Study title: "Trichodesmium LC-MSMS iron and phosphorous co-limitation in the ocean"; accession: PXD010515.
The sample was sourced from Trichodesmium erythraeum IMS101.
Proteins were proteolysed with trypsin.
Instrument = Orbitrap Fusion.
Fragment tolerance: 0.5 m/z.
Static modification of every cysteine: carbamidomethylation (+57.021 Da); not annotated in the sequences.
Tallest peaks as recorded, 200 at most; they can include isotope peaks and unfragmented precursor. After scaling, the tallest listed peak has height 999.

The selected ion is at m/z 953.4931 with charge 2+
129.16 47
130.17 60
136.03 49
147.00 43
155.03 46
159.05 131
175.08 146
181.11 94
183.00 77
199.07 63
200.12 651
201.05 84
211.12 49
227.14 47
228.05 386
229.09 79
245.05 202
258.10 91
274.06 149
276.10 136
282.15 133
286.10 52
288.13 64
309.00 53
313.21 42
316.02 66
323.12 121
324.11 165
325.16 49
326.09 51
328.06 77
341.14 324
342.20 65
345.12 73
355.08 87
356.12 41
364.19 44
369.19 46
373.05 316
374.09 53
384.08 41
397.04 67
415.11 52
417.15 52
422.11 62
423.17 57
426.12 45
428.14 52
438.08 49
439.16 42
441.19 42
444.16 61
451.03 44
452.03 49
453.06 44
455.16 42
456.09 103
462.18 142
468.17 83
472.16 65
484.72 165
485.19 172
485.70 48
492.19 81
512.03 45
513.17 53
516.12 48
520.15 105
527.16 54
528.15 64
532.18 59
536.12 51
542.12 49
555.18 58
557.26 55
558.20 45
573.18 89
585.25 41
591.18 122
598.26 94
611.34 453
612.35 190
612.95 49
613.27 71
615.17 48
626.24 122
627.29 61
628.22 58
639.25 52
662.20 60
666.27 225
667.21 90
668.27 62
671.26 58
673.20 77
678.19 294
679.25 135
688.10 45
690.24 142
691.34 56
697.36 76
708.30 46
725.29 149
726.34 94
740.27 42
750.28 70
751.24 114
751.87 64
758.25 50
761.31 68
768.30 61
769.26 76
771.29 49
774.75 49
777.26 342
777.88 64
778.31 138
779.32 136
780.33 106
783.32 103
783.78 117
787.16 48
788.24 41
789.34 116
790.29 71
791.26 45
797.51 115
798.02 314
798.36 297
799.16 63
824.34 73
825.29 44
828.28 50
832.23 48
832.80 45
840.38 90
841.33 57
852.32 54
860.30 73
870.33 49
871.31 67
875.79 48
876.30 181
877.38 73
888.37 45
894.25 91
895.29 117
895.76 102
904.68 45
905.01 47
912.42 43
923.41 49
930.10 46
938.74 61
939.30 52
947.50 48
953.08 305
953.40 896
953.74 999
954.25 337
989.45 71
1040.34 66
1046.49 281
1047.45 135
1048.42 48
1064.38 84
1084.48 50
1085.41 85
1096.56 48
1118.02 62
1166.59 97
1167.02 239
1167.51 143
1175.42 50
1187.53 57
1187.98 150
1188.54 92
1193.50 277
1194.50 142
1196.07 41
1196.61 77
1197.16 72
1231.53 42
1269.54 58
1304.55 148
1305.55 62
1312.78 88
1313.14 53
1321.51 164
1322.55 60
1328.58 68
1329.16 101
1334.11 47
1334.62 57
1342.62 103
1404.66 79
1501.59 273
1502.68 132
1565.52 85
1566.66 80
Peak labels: 147.00 is y1 | 276.10 is y2 | 462.18 is y3 | 591.18 is y4 | 678.19 is y5 | 777.26 is y6 | 876.30 is y7 | 989.45 is y8 | 1046.49 is y9 | 1193.50 is y10 | 1321.51 is y11 | 783.32 is y13 2+ | 228.05 is b2 | 341.14 is b3 | 438.08 is b4 | 585.25 is b5 | 860.30 is b7 | 444.16 is y3-H2O | 573.18 is y4-H2O | 1175.42 is y10-H2O | 1304.55 is y11-NH3 | 211.12 is b2-NH3 | 323.12 is b3-H2O | 324.11 is b3-NH3 | 200.12 is a2 | 313.21 is a3 | 557.26 is a5 | 159.05 is immonium W | 679.25 is y5 M+1 | 877.38 is y7 M+1 | 1047.45 is y9 M+1 | 1194.50 is y10 M+1 | 1305.55 is y11-NH3 M+1 | 1322.55 is y11 M+1
Plausible peptides:
- NLLPM(ox)QFGLVVSEWEK | secure
Mods: oxidation on M5
Mass error: +0.5 ppm
Matched intensity: 25%
Backbone bonds with an ion: 14 of 15
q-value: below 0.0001
Precursor neutral mass: 1904.972 Da
Residues the ladder does not order: N1-L2